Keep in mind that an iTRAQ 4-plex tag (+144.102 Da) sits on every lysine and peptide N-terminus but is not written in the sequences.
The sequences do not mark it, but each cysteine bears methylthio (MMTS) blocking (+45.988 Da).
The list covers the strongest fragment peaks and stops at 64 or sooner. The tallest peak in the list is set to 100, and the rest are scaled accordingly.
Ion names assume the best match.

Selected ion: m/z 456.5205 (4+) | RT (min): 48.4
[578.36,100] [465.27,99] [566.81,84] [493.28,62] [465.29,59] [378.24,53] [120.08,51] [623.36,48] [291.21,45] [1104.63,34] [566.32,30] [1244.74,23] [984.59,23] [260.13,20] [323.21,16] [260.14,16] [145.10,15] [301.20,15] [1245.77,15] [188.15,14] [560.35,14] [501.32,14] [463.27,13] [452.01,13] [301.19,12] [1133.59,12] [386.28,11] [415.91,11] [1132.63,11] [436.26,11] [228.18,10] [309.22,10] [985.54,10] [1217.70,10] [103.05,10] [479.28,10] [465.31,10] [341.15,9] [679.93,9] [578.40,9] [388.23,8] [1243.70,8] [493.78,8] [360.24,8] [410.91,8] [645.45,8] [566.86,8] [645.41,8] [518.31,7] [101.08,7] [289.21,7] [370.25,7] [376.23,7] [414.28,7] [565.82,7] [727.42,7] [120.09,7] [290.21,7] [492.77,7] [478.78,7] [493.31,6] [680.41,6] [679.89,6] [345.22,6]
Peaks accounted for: {"291.21": "y1 +K", "378.24": "y2 +S", "465.29": "y3 +S", "578.36": "y4 +L", "260.13": "b1 +D", "645.41": "b3 +LK", "323.21": "b3++", "436.26": "b5++ +PE", "985.54": "b6 +N", "493.28": "b6++", "1132.63": "b7 +F", "566.81": "b7++", "623.36": "b8++ +L", "679.89": "b9++ +L", "360.24": "y2-H2O", "560.35": "y4-H2O", "452.01": "precursor-H2O++++"}
Candidates:
* DLKPENFLLSSK - 0.99
Precursor error: -2.0 ppm
Explained intensity: 47%
Precursor neutral mass: 1822.053 Da
Order not fixed by the main ion series: L2-K3, P4-E5

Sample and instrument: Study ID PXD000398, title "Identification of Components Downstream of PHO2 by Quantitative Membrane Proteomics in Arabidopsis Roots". The sample was prepared from Arabidopsis thaliana. The study searched for proteins downstream of the ubiquitin-conjugating enzyme PHO2 in Arabidopsis roots. It used iTRAQ-labelled quantitative membrane proteomics, comparing wild type and the pho2 mutant under two phosphate growth conditions, with SCX-fractionated replicate sets. The sample: material: root; fraction: SCX fraction 48. Peptides were produced with trypsin as the protease. Acquisition instrument: TripleTOF 5600.